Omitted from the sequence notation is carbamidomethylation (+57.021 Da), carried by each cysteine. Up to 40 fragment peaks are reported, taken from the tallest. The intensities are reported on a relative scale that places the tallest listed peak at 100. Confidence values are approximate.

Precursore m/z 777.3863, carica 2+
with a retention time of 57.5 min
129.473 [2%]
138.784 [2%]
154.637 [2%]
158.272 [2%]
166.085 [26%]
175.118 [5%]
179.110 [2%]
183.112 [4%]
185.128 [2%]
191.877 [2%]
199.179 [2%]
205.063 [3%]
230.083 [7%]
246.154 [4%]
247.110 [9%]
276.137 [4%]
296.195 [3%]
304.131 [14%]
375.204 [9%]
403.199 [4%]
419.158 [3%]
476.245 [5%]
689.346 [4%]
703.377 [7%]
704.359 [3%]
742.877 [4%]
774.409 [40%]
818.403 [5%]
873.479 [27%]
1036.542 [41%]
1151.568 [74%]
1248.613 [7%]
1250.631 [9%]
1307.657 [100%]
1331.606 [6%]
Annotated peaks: 175.118 [y1], 183.112 [b2-CH4SO], 205.063 [internal-M(ox)G], 246.154 [y2], 247.110 [b2], 276.137 [a3], 304.131 [b3], 375.204 [y3], 403.199 [b4], 419.158 [internal-M(ox)GVD], 476.245 [y4], 703.377 [y6], 774.409 [y7], 873.479 [y8], 1036.542 [y9], 1151.568 [y10], 1250.631 [y11], 1307.657 [y12]
Leading candidate: VM(ox)GVDYVANITEAR - high
Monoisotopic mass: 1552.7555 Da; Intensity explained: 82%; Measured neutral mass: 1552.758 Da

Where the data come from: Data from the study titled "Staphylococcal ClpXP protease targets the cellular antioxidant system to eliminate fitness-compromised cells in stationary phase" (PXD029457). Source organism: Staphylococcus aureus. The proteins were cleaved with trypsin. Spectrometer: Orbitrap Fusion Lumos.